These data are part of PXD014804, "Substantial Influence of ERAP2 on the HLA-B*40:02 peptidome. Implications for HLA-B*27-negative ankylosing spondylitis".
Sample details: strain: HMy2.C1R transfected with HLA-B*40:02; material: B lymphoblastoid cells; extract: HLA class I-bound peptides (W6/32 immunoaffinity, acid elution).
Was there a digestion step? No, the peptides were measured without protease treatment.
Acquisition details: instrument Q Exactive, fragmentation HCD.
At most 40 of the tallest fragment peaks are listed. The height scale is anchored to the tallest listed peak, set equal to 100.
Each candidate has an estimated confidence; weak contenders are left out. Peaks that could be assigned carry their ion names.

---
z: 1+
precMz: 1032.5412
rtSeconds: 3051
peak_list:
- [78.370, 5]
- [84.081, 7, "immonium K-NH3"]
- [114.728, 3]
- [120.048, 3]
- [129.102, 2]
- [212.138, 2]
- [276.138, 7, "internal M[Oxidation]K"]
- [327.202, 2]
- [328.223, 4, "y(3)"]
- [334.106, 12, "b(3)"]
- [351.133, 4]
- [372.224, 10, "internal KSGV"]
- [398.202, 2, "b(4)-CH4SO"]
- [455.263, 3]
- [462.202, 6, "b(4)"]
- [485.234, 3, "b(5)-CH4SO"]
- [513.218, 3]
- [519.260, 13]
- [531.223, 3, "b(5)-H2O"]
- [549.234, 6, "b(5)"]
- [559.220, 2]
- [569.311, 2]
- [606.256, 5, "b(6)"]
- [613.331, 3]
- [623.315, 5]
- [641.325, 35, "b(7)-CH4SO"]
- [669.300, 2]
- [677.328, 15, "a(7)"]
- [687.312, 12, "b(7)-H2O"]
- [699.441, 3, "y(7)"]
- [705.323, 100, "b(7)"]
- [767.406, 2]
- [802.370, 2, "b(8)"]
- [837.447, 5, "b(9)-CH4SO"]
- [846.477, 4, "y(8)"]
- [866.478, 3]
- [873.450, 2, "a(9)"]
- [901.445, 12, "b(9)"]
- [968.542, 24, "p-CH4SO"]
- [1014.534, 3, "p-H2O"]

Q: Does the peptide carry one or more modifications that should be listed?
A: Yes, list oxidation on M3.

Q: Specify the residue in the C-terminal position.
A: Leucine or isoleucine, written L/I.

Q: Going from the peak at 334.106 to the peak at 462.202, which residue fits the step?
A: Gap of 128.096 observed, consistent with residue mass 128.095 for lysine (K).

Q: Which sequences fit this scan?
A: GEM[Oxidation]KSGVPVL
Est. probability: 0.99